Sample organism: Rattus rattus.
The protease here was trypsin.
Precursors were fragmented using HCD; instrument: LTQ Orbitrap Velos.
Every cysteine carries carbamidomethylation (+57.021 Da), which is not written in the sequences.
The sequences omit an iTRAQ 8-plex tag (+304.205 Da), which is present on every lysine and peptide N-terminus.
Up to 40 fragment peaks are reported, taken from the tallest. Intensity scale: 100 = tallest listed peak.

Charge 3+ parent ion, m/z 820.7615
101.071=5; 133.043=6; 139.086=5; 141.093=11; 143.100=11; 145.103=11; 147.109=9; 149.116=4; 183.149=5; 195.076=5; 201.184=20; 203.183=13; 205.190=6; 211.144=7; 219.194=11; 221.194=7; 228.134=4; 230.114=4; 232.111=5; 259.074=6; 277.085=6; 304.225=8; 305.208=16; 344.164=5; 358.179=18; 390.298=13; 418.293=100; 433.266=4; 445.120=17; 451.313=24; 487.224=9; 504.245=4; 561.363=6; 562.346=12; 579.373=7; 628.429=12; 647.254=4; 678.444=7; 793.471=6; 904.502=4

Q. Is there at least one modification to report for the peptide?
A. Yes. Mods: oxidation on M4 and oxidation on M9.

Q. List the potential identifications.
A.
1) LPLM[+15.9949]ECVQM[+15.9949]TQDVQK, probability 99%

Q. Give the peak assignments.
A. 101.071 -> immonium Q, 133.043 -> immonium C(cam), 183.149 -> internal-PL-CO, 211.144 -> internal-PL, 228.134 -> internal-VQ, 230.114 -> internal-TQ, 259.074 -> internal-M[+15.9949]E-H2O, 277.085 -> internal-M[+15.9949]E, 305.208 -> tag ion, 358.179 -> internal-PLM[+15.9949], 390.298 -> a1, 418.293 -> b1, 451.313 -> y1, 487.224 -> internal-PLM[+15.9949]E, 561.363 -> y2-H2O, 562.346 -> y2-NH3, 579.373 -> y2, 628.429 -> b3, 647.254 -> internal-PLM[+15.9949]EC, 678.444 -> y3, 793.471 -> y4, 904.502 -> b5

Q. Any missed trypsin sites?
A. No missed cleavages.